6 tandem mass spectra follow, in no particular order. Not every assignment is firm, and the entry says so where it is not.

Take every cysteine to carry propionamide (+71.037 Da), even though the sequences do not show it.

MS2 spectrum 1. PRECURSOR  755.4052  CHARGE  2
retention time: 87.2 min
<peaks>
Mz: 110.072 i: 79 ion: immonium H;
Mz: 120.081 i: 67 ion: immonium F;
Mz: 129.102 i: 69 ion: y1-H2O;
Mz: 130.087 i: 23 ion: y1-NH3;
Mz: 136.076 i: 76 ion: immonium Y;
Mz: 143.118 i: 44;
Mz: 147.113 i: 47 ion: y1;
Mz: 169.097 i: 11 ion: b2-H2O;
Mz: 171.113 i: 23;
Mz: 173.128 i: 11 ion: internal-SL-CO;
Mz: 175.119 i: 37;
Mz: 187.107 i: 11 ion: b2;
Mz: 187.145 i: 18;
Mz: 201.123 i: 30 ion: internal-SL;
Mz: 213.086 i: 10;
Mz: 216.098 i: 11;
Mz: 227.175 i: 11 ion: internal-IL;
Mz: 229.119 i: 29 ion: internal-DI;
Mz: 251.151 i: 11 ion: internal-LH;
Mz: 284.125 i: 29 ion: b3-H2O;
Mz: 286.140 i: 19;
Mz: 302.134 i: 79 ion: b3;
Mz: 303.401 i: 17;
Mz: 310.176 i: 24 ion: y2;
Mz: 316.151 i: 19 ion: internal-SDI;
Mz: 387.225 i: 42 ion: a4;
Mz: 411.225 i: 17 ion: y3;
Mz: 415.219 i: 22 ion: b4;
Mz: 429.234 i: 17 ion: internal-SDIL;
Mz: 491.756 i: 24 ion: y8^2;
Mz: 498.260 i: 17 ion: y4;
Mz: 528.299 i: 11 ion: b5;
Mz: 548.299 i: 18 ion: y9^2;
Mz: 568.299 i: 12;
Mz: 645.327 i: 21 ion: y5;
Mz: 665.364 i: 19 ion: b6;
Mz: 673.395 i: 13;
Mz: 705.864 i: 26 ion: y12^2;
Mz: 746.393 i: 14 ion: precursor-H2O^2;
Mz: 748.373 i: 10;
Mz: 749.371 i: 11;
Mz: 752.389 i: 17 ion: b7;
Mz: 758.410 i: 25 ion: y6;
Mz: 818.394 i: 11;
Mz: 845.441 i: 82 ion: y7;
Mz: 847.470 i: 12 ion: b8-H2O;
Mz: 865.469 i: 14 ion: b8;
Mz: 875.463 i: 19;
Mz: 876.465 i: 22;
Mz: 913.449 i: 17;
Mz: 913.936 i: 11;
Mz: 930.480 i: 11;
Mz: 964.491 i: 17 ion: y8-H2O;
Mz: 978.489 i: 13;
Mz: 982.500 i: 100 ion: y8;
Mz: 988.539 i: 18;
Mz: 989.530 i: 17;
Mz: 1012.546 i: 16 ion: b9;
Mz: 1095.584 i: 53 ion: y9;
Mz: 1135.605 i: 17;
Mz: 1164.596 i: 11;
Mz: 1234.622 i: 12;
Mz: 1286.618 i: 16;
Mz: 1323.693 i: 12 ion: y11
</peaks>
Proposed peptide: VSDILHSLFSTYK
Probability correct: 99%

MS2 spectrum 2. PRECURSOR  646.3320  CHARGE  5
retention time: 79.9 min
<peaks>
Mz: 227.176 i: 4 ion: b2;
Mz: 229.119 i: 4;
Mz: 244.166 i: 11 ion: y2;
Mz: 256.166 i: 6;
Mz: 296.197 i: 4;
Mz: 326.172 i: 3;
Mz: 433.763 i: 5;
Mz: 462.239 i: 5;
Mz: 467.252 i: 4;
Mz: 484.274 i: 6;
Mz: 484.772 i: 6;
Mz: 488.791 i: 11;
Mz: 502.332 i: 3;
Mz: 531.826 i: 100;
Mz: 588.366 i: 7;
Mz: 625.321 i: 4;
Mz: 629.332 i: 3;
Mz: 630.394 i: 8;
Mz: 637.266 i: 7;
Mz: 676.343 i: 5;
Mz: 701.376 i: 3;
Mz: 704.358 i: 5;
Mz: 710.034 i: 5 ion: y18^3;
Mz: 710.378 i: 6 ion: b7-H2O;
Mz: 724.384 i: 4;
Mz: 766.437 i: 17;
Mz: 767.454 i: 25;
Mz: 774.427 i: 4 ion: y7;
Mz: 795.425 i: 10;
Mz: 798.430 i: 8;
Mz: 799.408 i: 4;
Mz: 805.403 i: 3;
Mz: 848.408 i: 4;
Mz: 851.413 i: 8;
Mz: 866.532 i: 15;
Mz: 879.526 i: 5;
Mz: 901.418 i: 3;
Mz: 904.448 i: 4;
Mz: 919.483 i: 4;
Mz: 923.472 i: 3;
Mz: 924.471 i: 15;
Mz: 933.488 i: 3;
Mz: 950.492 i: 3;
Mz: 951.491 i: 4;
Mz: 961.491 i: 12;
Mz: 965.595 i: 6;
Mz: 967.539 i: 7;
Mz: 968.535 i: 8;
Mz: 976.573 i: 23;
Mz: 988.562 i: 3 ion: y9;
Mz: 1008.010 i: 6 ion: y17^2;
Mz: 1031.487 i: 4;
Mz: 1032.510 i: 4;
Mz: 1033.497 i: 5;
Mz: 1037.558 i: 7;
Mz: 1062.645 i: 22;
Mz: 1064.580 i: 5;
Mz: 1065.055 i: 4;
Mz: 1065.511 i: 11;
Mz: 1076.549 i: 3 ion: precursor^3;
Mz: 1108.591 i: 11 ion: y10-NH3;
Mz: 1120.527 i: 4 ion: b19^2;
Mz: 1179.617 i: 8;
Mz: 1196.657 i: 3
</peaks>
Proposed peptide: LLQQTSGADWLNDTHWVHHTITNLTTPK
Probability correct: 60%

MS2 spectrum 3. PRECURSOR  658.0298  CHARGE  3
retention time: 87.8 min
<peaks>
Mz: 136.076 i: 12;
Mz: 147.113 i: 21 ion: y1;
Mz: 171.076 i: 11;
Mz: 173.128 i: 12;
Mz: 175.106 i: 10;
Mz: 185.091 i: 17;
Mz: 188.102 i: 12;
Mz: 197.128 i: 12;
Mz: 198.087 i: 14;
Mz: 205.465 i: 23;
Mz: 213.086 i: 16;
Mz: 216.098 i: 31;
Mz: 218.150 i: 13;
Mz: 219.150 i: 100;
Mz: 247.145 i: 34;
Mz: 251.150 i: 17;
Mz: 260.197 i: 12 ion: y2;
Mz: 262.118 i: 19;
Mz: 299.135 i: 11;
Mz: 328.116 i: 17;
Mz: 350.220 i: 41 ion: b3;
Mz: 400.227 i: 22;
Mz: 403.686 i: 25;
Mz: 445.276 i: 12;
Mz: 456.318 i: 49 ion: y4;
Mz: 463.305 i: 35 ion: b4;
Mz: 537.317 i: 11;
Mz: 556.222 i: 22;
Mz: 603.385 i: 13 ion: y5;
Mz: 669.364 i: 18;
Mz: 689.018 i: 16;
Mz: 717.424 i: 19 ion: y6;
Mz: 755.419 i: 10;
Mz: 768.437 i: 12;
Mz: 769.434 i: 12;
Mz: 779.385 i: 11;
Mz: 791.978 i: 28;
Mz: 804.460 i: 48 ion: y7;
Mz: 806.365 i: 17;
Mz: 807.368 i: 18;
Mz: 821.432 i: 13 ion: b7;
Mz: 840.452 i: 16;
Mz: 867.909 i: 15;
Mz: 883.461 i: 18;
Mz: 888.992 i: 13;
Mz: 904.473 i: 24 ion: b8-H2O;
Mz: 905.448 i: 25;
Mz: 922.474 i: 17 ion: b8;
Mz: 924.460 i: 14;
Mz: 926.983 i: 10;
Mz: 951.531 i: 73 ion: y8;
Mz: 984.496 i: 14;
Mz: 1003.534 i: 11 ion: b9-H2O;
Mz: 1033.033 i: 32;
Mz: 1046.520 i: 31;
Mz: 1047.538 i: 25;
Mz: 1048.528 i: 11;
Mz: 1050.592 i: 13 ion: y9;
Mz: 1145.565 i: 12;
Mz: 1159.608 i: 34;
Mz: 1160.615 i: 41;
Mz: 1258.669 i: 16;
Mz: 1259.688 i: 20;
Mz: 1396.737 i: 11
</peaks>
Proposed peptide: LVHLPSCTVFSNFPVIK
Probability correct: 99%

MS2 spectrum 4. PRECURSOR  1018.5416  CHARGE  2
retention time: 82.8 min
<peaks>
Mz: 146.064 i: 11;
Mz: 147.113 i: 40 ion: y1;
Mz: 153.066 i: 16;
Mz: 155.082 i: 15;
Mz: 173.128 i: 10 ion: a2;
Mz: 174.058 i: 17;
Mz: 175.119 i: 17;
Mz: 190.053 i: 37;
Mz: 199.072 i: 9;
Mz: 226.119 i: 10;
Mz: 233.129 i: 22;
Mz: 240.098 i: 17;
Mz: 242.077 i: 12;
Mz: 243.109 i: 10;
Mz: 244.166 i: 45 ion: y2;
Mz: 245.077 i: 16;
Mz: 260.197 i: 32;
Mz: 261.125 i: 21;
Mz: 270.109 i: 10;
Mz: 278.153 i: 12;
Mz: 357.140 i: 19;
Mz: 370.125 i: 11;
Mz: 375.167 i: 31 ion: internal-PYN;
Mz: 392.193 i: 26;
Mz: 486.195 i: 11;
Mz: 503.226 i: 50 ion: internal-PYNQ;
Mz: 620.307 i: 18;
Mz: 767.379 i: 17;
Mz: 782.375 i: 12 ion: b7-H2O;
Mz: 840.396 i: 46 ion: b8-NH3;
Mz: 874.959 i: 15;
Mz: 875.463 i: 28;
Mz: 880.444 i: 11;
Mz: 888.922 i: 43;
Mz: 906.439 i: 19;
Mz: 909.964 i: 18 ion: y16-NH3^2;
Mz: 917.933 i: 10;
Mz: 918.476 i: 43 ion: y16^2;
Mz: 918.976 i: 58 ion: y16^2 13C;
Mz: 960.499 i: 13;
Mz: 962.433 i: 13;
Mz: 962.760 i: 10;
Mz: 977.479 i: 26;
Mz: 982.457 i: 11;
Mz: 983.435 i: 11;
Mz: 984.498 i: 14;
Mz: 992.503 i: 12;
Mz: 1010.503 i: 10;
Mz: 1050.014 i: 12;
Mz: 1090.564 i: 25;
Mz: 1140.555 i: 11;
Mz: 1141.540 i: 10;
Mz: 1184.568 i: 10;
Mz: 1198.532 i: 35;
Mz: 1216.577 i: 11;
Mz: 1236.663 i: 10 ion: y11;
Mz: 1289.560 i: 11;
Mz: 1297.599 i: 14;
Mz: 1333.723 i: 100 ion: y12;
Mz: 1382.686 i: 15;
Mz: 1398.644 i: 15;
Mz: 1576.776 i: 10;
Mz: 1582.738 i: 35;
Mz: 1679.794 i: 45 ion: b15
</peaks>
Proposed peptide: SLPYNQPGTCYTLVALPK
Probability correct: 90%

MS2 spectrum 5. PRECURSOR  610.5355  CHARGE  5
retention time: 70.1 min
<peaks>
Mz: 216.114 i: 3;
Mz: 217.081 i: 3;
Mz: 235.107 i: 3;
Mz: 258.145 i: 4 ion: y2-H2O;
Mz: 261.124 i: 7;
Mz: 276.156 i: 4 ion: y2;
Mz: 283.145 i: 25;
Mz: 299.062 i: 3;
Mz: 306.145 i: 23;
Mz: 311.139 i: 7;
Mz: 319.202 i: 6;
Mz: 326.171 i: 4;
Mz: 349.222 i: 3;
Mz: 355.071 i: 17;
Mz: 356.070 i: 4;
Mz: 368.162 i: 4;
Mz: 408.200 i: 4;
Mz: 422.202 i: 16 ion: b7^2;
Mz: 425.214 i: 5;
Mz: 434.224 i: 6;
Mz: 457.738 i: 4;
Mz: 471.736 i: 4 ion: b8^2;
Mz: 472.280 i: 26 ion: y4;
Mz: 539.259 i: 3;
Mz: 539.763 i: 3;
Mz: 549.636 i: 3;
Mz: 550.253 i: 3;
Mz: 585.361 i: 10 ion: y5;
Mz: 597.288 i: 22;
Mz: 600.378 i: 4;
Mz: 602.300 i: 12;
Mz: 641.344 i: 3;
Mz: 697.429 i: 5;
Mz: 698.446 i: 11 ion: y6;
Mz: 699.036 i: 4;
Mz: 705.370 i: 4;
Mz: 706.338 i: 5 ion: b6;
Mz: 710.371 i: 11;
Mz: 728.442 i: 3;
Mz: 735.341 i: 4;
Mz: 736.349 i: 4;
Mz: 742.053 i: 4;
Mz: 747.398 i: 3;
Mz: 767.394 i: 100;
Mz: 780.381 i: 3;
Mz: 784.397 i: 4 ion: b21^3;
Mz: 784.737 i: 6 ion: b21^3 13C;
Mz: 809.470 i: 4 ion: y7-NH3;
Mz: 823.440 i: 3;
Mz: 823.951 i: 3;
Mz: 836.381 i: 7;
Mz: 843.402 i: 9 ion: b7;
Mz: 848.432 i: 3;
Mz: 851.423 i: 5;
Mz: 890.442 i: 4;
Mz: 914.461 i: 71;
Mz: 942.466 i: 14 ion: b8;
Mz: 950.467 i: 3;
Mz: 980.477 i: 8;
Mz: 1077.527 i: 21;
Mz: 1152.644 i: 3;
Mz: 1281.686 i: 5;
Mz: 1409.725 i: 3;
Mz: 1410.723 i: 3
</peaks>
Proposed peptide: KGYEEVHVPALKPKPFGSEEQLLPVEK
Probability correct: 90%

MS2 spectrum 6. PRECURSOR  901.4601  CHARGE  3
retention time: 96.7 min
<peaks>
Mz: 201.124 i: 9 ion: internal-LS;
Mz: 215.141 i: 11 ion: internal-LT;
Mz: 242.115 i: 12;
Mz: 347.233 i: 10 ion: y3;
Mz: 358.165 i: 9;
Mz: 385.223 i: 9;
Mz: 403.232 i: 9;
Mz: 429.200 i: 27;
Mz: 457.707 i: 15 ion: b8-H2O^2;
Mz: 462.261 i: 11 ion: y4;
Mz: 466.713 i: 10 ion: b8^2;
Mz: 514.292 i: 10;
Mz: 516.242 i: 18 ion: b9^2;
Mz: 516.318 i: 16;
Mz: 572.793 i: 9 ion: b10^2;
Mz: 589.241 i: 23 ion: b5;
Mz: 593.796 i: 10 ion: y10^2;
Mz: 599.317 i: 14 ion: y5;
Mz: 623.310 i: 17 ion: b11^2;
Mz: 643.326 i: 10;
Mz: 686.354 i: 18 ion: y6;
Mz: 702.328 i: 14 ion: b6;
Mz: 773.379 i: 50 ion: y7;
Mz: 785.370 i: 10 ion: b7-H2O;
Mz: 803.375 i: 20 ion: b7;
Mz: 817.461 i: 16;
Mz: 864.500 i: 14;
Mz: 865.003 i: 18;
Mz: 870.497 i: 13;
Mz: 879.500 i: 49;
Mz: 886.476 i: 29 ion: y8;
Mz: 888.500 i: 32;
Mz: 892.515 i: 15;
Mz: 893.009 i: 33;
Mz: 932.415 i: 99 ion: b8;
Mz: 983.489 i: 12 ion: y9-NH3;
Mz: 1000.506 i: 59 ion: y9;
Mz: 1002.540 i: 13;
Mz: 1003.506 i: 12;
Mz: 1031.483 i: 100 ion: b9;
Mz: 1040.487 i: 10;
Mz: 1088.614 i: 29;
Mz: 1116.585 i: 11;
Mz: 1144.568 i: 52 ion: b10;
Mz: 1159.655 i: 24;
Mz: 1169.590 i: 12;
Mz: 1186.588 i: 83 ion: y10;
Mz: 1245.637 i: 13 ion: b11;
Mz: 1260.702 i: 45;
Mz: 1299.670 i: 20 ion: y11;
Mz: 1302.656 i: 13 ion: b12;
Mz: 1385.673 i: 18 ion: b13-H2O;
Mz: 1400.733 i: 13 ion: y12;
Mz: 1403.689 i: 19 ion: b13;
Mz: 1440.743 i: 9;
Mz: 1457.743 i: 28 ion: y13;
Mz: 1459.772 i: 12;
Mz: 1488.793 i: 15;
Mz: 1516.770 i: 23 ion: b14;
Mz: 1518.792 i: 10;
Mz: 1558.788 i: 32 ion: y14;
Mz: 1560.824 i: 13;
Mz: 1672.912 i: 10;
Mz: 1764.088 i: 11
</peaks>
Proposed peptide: ARDMDLTEVITGTLWNLSSHDSIK
Probability correct: 99%

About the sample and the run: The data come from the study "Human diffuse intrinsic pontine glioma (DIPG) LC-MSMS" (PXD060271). Derived from Homo sapiens. The proteins underwent trypsin digestion. Fragmentation was carried out by HCD, with Q Exactive HF as the instrument.